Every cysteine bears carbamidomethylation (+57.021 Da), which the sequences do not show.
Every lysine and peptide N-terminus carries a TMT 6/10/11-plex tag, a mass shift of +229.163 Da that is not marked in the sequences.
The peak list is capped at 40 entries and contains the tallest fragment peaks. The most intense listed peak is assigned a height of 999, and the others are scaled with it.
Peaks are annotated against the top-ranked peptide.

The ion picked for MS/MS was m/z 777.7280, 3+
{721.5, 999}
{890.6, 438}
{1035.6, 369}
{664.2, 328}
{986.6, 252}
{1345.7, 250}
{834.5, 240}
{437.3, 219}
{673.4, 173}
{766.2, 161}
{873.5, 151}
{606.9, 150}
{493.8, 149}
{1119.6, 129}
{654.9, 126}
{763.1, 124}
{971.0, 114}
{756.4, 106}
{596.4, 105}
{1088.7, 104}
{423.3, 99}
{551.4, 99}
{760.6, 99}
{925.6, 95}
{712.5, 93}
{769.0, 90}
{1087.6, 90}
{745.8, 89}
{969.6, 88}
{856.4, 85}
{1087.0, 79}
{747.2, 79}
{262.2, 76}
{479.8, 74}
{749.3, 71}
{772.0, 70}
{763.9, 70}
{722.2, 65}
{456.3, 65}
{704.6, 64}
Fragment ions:
- b10^2, 721.5
- y7, 890.6
- b15^2, 1035.6
- y5 or b9^2, 664.2
- b6, 986.6
- y11, 1345.7
- b12^2, 834.5
- b5^2, 437.3
- y11^2, 673.4
- b5, 873.5
- b8^2, 606.9
- b6^2, 493.8
- y9, 1119.6
- b9-H2O^2, 654.9
- b14^2, 971.0
- y4, 551.4
- b10-H2O^2, 712.5
- b11-H2O^2, 769.0
- b6-NH3, 969.6
- b5-NH3, 856.4
- y2, 262.2
- precursor-H2O^3, 772.0
Sequence: CRPTEIPENDILLCESR (confidence 0.99)
Modified residues: only the fixed ones
Elemental formula: C94[13C]4H164N27[15N]O33S2
Theoretical neutral mass: 2330.1562 Da
Cleavages seen: 8 of 16
Residues the ladder does not order: C1-E5, P7-E8, N9-D10, S16-R17

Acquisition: Organism(s): Homo sapiens. Experimental condition: run type: fraction series; strain: Jurkat; material: cells; health: T-cell acute lymphoblastic leukemia cell line; time: 4 hours; tmt channels: vehicle (DMSO) x3, ALV1 1 µM, ALV2 1 µM; fraction: 13. Digestion of the proteins employed trypsin. Acquisition: CID on Orbitrap Fusion Lumos. MS2 resolution: low (0.5 m/z tolerance).